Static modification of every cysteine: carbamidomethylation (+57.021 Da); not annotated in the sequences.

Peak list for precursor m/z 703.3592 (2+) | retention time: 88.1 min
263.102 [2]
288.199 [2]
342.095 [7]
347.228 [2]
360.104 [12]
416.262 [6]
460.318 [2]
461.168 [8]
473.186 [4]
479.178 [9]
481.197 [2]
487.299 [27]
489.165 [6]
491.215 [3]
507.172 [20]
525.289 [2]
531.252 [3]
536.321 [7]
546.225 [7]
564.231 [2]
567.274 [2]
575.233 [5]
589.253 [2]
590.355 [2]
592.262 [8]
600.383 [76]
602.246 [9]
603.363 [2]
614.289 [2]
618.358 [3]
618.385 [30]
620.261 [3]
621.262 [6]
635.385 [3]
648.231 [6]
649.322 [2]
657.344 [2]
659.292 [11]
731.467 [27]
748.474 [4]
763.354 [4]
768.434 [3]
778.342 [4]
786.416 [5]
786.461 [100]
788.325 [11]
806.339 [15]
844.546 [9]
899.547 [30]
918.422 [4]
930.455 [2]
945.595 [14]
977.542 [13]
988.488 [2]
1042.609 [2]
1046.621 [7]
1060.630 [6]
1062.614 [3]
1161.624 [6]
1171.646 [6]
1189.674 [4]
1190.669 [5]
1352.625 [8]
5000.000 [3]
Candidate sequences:
* EDDFLWLAQLR (almost certain)
PTMs: none
Intensity explained: 59%
Observed mass: 1404.704 Da
Peak labels: 263.102 -> DF internal, 288.199 -> y2, 342.095 -> b3-18, 360.104 -> b3, 416.262 -> y3, 479.178 -> a4, 487.299 -> y4, 489.165 -> b4-18, 491.215 -> DDFL internal, 507.172 -> b4, 592.262 -> a5, 600.383 -> y5, 602.246 -> b5-18, 620.261 -> b5, 778.342 -> a6, 786.461 -> y6, 788.325 -> b6-18, 806.339 -> b6, 899.547 -> y7, 1046.621 -> y8

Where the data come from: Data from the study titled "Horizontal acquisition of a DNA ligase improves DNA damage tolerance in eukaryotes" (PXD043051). Species of origin: Adineta vaga. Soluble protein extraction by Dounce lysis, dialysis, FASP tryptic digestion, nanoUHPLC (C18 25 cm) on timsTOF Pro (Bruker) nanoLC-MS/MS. The sample: material: whole animal soluble protein extract. The digesting enzyme was trypsin. The instrument used was timsTOF Pro.